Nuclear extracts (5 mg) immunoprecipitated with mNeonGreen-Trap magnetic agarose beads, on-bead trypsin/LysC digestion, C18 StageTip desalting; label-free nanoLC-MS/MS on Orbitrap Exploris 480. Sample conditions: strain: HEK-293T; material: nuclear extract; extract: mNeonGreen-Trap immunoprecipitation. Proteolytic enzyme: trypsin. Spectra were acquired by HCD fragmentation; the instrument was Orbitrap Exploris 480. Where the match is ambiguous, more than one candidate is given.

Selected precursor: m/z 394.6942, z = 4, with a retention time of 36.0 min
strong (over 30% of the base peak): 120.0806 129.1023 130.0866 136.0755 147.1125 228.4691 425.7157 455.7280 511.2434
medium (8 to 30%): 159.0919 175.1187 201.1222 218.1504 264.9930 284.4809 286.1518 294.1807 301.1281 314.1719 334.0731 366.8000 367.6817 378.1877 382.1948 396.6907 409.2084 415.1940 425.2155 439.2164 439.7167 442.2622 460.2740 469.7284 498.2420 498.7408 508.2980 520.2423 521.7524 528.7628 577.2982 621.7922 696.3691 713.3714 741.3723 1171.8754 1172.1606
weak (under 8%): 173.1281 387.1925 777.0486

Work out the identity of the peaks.
y1 +K 147.1125 | y2 +F 294.1807 | y3 +D 409.2084 | b2 +RE 286.1518 | b3 +E 415.1940 | b5++ +YR 367.6817 | b7++ +GF 469.7284 | y1-H2O 129.1023 | y1-NH3 130.0866 | b8-H2O++ 511.2434 | Imm-F 120.0806 | Imm-Y 136.0755

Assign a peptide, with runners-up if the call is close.
REEYRGFTQDFK
Reliability: 99%

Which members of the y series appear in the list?
y1, y2 and y3.